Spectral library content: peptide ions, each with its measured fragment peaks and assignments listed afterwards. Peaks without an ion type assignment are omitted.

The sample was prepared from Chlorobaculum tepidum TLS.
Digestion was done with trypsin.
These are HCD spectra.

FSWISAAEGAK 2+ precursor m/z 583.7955
201.124	6	y2-NH3
207.113	39	a2
218.150	8	y2
235.107	12	b2
274.118	10	int SW
275.171	19	y3
403.176	18	b3-H2O
404.215	13	y4
421.188	10	b3
475.255	8	y5
546.288	19	y6
633.321	100	y7
746.405	62	y8
932.481	33	y9
1019.517	20	y10
Assignment confidence: 0.99

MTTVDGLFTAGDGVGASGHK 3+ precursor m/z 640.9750
201.123	17	int TV
205.100	36	a2
215.085	20	b2-H2O
233.095	24	b2
286.140	25	int DGL
316.133	33	b3-H2O
341.193	11	y3
428.225	29	y4
499.262	13	y5
538.273	11	y6-H2O
556.284	78	y6
655.351	11	y7
712.373	58	y8
827.398	24	y9
866.414	11	y10-H2O
884.421	100	y10
955.457	60	y11
1038.494	12	y12-H2O
1056.505	65	y12
1185.565	10	y13-H2O
1203.573	48	y13
Assignment confidence: 0.99